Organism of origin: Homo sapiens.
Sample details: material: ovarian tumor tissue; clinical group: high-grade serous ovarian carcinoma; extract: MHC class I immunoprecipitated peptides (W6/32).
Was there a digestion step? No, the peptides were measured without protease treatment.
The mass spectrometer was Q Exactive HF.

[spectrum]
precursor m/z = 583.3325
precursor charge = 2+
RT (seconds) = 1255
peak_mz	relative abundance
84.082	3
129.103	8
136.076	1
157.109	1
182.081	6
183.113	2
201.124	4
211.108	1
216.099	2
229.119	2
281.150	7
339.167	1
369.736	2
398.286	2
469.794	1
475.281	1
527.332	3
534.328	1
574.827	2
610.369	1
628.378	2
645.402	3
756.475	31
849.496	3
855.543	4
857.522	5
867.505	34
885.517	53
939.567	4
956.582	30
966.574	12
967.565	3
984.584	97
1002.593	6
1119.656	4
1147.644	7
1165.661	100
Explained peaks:
* 84.082 = imm K-NH3
* 136.076 = imm Y
* 182.081 = y1
* 201.124 = internal EV-CO
* 211.108 = internal EV-H2O
* 229.119 = internal EV
* 281.150 = y2
* 369.736 = b6-H2O++
* 398.286 = b3
* 527.332 = b4
* 610.369 = b5-H2O
* 628.378 = b5
* 756.475 = b6
* 857.522 = a7
* 867.505 = b7-H2O
* 885.517 = b7
* 966.574 = b8-H2O
* 967.565 = b8-NH3
* 984.584 = b8
* 1165.661 = precursor
Potential peptides:
  RIKETKEVY [0.99]
PTMs: none
Formula: C52H88N14O16
Calculated monoisotopic mass: 1164.6503 Da
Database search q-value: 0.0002
Protein's organism: Homo sapiens